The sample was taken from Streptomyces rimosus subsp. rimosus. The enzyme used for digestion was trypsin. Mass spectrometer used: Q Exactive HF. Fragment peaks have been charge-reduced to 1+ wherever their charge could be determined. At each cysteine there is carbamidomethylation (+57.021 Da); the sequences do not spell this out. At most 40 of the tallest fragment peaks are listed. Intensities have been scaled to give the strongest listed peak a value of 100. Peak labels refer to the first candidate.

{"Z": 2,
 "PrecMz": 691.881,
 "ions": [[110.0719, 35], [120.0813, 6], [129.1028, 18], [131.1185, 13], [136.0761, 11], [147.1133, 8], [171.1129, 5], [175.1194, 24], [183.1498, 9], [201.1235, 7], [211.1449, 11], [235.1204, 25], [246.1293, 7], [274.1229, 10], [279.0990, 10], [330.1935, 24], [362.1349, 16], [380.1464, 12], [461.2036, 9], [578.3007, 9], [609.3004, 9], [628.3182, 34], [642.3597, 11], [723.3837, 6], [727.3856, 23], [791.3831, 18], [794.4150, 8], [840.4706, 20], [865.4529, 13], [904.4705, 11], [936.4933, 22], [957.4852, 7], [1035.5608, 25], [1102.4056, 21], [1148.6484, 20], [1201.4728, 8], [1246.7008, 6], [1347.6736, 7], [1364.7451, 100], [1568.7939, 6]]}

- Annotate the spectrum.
  175.1194 (y1 +R) | 723.3837 (y7) | 794.4150 (y8 +A) | 865.4529 (y9 +A) | 936.4933 (y10 +A) | 1035.5608 (y11 +V) | 1148.6484 (y12 +L) | 235.1204 (b2 +HP) | 330.1935 (b3-H2O) | 110.0719 (imm H) | 120.0813 (imm F)

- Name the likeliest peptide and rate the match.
  HPLVAAAGFTGSVR
How sure: 99%

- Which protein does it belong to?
  NADP-dependent fatty aldehyde dehydrogenase (aldH, A0ABY3Z9A9), residues 190 to 203.

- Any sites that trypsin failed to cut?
  None.

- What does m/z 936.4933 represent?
  The signal at m/z 936.4933 is annotated y10: the last 10 residues (AAAGFTGSVR), charge 1+.

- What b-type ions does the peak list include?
  b2.